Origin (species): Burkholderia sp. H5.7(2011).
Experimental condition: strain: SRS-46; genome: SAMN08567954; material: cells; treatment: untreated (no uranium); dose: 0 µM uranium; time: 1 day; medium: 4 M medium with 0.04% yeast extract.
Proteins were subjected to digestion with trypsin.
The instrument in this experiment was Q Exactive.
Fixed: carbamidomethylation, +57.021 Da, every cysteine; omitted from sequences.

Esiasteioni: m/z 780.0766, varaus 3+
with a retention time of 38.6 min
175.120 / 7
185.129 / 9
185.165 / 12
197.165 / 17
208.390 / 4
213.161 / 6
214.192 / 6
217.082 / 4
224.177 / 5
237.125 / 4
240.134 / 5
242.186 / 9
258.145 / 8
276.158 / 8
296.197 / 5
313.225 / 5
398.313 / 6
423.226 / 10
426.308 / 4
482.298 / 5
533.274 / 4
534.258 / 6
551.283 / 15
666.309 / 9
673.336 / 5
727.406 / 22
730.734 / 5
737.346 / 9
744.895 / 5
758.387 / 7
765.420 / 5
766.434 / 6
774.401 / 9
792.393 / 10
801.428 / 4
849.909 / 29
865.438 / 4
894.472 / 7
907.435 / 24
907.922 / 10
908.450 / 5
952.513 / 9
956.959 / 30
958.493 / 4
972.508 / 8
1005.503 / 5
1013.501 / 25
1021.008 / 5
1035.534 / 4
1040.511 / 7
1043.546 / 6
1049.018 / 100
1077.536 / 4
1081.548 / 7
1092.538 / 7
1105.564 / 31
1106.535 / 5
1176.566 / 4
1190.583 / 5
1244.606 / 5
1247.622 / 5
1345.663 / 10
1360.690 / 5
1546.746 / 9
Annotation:
  276.16 y2 +EK
  423.23 y3 +F
  551.28 y4 +Q
  666.31 y5 +D
  737.35 y6 +A
  1092.54 y10
  792.39 y14(2+)
  849.91 y15(2+) +D
  956.96 y17(2+) +VD
  1013.50 y18(2+) +I
  1049.02 y19(2+) +A
  1105.56 y20(2+) +I
  242.19 b2 +KI
  313.23 b3 +A
  426.31 b4 +I
  744.90 b14(2+)
  801.43 b15(2+) +L
  894.47 b17(2+) +AD
  958.49 b18(2+) +Q
  258.15 y2-H2O
  533.27 y4-H2O
  534.26 y4-NH3
  1040.51 y19-NH3(2+)
  224.18 b2-H2O
  296.20 b3-NH3
  214.19 a2
  398.31 a4
  774.40 p-NH3(3+)
  185.13 int. IA
  185.17 int. IV-CO
  213.16 int. IV
Top hit: KIAIVDDRTAYGQGLADQFEK, probability 99%
Mods: none | Molecular formula: C103H164N28O34 | Intensity explained: 63% | Cleavages seen: 13 of 20 | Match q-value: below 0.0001 | Observed mass: 2337.208 Da | Residues the ladder does not order: V5-D6, R8-Y11, G12-G14, E20-K21